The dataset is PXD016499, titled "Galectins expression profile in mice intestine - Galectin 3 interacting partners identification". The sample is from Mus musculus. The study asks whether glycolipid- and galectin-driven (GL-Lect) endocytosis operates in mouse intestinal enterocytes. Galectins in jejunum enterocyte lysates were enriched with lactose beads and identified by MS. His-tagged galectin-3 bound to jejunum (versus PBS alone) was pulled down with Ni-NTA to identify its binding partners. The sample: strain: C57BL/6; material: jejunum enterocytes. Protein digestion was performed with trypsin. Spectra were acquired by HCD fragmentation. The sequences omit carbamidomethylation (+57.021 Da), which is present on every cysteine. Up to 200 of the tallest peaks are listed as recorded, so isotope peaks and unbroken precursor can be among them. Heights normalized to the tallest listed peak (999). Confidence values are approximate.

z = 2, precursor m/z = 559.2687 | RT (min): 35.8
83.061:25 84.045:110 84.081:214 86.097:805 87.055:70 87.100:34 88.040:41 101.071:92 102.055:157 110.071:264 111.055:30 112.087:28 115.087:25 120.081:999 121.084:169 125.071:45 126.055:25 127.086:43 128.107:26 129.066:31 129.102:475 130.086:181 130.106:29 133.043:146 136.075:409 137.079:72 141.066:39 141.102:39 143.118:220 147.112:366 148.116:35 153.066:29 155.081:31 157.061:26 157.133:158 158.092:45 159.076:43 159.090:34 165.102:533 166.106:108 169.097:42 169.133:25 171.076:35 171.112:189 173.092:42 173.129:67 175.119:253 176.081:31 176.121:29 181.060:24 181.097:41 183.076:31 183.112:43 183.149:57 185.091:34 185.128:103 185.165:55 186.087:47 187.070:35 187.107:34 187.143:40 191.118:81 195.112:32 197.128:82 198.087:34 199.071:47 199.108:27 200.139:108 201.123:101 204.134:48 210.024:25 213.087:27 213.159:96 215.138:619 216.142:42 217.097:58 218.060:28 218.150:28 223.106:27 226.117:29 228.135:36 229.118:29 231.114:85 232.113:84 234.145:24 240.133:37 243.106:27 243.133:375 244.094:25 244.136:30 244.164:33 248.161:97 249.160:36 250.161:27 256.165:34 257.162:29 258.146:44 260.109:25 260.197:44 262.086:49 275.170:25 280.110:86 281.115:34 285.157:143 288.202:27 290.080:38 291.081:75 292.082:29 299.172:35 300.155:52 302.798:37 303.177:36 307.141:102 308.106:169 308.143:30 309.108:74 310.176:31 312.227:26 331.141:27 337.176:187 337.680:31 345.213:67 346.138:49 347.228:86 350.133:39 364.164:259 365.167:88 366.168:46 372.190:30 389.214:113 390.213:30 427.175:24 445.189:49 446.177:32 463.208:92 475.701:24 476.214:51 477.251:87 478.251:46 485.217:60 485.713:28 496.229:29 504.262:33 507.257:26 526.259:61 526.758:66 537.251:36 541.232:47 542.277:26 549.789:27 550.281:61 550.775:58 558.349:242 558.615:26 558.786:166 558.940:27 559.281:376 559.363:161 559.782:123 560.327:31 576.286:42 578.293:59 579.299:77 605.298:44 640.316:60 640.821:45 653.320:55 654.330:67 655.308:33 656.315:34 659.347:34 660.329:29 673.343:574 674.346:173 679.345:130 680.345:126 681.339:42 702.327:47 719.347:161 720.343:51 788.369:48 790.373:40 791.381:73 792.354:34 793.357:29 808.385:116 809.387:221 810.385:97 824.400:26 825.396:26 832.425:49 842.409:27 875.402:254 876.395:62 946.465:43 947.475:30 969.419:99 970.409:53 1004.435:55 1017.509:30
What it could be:
#1 LESDPICQR	confident
PTMs: only the fixed ones
Elemental formula: C45H76N14O17S
Precursor error: -0.5 ppm
Share of listed intensity explained: 25%
Bond coverage: 8 of 8
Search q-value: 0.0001
Organism: Mus musculus
Measured neutral mass: 1116.523 Da
Order not shown by the fragments: none
Fragment annotation: 84.045 is imm. E-H2O, 86.097 is imm. L/I, 87.100 is imm. L/I 13C, 88.040 is imm. D, 101.071 is imm. Q, 102.055 is imm. E, 112.087 is imm. R-NH3, 133.043 is imm. C(cam), 158.092 is y_1-NH3, 175.119 is y_1, 176.121 is y_1 13C, 215.138 is a_2, 216.142 is a_2 13C, 243.133 is b_2, 244.136 is b_2 13C, 303.177 is y_2, 337.176 is y_5(2+), 337.680 is y_5(2+) 13C, 445.189 is b_4, 446.177 is y_3-NH3, 463.208 is y_3, 576.286 is y_4, 656.315 is y_5-NH3, 673.343 is y_5, 674.346 is y_5 13C, 788.369 is y_6, 875.402 is y_7, 1004.435 is y_8
Probable second peptide in the scan: FCETTIGCK, 2+, precursor 558.25. Ions: 147.112 is y_1, 307.141 is y_2, 308.106 is b_2, 364.164 is y_3, 578.293 is y_5, 679.345 is y_6, 808.385 is y_7